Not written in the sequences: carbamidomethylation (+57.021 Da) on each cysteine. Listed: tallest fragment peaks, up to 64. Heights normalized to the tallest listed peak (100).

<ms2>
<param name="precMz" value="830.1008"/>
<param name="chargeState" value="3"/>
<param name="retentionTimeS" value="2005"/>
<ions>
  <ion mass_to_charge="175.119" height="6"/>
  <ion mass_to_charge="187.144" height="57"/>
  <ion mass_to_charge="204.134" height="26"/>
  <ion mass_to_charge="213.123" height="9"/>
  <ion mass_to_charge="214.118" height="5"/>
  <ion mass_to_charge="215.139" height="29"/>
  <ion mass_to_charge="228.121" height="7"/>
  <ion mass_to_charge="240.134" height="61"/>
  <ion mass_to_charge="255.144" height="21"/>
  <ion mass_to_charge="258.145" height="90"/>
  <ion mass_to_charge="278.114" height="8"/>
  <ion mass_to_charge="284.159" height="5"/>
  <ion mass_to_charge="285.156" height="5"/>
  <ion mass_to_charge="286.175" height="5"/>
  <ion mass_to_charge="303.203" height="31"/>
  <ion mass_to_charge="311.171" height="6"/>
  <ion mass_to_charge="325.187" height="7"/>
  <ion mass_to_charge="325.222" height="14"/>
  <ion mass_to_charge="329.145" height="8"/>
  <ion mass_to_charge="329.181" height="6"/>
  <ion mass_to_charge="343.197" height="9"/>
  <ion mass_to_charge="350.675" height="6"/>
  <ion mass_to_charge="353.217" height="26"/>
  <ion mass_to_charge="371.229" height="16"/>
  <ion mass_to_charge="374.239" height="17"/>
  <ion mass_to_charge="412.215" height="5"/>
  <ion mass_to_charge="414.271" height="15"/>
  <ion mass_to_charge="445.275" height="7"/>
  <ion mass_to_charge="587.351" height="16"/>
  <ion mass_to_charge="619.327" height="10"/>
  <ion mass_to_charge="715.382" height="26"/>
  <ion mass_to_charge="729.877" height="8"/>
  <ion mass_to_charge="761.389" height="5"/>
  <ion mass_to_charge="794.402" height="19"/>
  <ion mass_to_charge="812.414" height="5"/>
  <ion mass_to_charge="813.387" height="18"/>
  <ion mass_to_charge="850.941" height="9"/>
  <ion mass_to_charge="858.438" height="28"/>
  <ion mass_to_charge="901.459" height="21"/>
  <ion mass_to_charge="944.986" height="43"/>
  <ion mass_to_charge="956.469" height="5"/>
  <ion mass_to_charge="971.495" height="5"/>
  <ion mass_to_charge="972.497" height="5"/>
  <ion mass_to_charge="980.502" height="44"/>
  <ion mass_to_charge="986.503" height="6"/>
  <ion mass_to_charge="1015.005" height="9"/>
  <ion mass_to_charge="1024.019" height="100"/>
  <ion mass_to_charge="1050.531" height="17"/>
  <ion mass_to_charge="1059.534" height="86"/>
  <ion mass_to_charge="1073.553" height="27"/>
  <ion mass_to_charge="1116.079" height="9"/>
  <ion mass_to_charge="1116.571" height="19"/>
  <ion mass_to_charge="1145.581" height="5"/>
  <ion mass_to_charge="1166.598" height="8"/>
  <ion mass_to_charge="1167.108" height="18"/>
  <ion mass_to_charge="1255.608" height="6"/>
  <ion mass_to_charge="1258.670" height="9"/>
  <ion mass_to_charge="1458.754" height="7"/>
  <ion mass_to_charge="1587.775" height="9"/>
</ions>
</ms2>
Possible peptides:
* GVTLASASTLEAEGKGADKDAAAAVGK | secure, 99%
Mods: none
Calculated monoisotopic mass: 2487.2817 Da
Bonds covered: 17 of 26
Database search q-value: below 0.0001
Precursor neutral mass: 2487.281 Da
Order not fixed by the main ion series: G1-V2, A12-E13, G14-K15, G16-D20, G26-K27
Assignments: 187.144 [int TL-CO], 204.134 [y2], 214.118 [int AAA], 215.139 [int TL], 240.134 [b3-H2O], 258.145 [b3], 285.156 [int AAAA], 286.175 [y3-NH3], 303.203 [y3], 329.145 [int DAAA], 343.197 [int LASA], 353.217 [b4-H2O], 371.229 [b4], 374.239 [y4], 445.275 [y5], 587.351 [y7], 729.877 [y16++], 794.402 [y17++], 850.941 [y18++], 901.459 [y19++], 944.986 [y20++], 971.495 [y21-H2O++], 980.502 [y21++], 1015.005 [y22-H2O++], 1024.019 [y22++], 1050.531 [y23-H2O++], 1059.534 [y23++], 1073.553 [y12], 1116.079 [y24++], 1116.571 [y24++ iso1], 1166.598 [y25++], 1167.108 [y25++ iso1], 1258.670 [y14], 1458.754 [y16], 1587.775 [y17]

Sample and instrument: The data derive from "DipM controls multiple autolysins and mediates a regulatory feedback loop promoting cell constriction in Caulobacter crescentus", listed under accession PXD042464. In terms of species, the sample is from Caulobacter vibrioides. Sample details: strain: NA1000 derivative; material: cells; extract: anti-FLAG co-immunoprecipitation after formaldehyde crosslinking. Protease used: trypsin. MS2 spectra: HCD, acquired on Q Exactive Plus.